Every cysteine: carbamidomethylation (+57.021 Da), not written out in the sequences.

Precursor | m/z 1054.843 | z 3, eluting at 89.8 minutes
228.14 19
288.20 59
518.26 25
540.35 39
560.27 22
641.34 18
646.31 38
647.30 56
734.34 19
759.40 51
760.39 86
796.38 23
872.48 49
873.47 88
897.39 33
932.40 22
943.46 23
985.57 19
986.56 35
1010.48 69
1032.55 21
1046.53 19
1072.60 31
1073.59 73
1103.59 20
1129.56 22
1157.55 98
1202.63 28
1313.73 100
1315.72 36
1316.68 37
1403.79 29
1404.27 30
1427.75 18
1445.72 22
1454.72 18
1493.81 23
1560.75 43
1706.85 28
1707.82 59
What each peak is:
* 288.20 = y2
* 518.26 = y4
* 647.30 = y5
* 760.39 = y6
* 873.47 = y7
* 986.56 = y8
* 1073.59 = y9
* 1202.63 = y10
* 1316.68 = y11
* 1445.72 = y12
* 1560.75 = y13
* 1707.82 = y14
* 734.34 = b6
* 897.39 = b7
* 1010.48 = b8
* 1157.55 = b9
* 1454.72 = b12
* 1129.56 = a9
* 560.27 = internal PTVFD
Proposed peptides:
  DVDKEFYLFPTVFDENESLLLEDN[+0.9840]IR via the M+1 peak | 0.90
PTMs: deamidation on N24
Intensity explained: 58%
Precursor neutral mass: 3161.507 Da (M+1 peak)

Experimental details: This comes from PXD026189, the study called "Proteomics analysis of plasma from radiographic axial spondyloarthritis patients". Material from Homo sapiens was analysed. Sample conditions: material: depleted plasma; treatment: adalimumab; clinical group: axial spondyloarthritis, non-responder. Proteins were digested with trypsin. MS used: Q Exactive HF.